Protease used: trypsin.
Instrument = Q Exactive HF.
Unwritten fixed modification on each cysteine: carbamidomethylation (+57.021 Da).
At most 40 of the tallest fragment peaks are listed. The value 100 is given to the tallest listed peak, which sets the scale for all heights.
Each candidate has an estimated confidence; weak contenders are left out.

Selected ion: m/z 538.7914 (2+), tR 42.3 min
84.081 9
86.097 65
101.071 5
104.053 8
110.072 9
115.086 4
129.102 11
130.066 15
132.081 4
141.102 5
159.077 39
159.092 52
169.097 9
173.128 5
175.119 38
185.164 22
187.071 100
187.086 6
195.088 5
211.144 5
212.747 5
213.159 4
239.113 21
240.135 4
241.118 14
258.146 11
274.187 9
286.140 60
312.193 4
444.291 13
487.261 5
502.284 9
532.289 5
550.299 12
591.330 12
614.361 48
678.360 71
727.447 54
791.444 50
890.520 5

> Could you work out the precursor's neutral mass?
Using (m/z − 1.00728) × 2, the mass is 1075.568 Da.

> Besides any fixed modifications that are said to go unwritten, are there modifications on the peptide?
Yes. Modification list: oxidation on M6.

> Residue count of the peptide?
A total of 10 residues.

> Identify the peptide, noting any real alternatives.
DAVISM[Oxidation]GIVR, probability 99%

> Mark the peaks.
immonium L/I = 86.097 | immonium M = 104.053 | a2 = 159.077 | y1 = 175.119 | int VI-CO = 185.164 | b2 = 187.071 | int VI = 213.159 | a3 = 258.146 | y2 = 274.187 | b3 = 286.140 | y4 = 444.291 | y5 = 591.330 | y6-CH4SO = 614.361 | y6 = 678.360 | y7-CH4SO = 727.447 | y7 = 791.444 | y8 = 890.520

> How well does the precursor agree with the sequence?
Computed m/z 538.7921, giving -1.2 ppm error.

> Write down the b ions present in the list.
b2 and b3.

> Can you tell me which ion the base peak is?
It is b2 at m/z 187.071: the first 2 residues (DA), charge 1+.